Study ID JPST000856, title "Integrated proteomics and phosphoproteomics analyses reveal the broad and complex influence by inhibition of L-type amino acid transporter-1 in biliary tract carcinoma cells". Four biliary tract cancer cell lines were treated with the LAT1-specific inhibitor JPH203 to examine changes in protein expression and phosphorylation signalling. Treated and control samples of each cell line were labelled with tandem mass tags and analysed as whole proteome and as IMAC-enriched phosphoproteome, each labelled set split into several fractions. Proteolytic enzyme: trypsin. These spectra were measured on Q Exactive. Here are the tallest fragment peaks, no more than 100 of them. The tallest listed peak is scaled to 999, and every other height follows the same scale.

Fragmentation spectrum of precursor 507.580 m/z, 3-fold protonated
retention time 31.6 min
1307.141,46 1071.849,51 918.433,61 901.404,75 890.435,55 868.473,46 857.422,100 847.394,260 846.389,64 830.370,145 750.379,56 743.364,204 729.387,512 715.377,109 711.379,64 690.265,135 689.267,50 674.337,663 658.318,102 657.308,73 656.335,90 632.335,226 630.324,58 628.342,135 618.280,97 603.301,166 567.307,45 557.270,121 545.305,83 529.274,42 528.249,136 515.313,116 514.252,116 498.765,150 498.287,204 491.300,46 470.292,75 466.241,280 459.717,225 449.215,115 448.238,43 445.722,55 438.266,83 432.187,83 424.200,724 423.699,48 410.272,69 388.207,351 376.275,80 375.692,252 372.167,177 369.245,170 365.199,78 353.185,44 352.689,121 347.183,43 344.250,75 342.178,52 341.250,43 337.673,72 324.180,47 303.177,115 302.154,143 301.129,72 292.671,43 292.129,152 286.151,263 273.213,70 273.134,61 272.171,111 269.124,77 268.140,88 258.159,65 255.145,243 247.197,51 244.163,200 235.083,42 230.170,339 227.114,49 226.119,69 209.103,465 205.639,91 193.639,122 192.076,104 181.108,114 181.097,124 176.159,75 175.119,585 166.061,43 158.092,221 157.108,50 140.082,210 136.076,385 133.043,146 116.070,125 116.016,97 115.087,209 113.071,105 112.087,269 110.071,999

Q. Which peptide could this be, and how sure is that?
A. [TMT6plex]-REC[Carbamidomethyl]GN[Deamidated]AHYQR
P(correct): 99%
Lower-ranked matches: -

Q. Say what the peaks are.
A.
110.07	immonium H
424.20	b(5)++
674.34	y(5)
175.12	y(1)
209.10	int AH
136.08	immonium Y
230.17	tag ion
466.24	y(3)
112.09	immonium R-NH3
286.15	y(2)-NH3
847.39	b(5)
459.72	b(6)++
158.09	y(1)-NH3
498.29	b(2)-NH3
372.17	int AHY
603.30	y(4)
292.13	int YQ
133.04	immonium C(cam)
830.37	b(5)-NH3
302.15	y(4)++
528.25	b(7)++
193.64	b(1)++
515.31	b(2)
449.22	y(3)-NH3
303.18	y(2)
181.11	int AH-CO
658.32	b(3)-NH3
901.40	b(6)-NH3
657.31	y(5)-NH3
301.13	int HY
337.67	y(5)++
258.16	b(2)++
846.39	y(7)
918.43	b(6)
273.13	int HY-CO
890.44	a(6)
157.11	y(1)-H2O
423.70	y(7)++

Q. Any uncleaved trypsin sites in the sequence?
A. 1 left uncut: after R1.

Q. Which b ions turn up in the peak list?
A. b1, b2, b5, b6 and b7.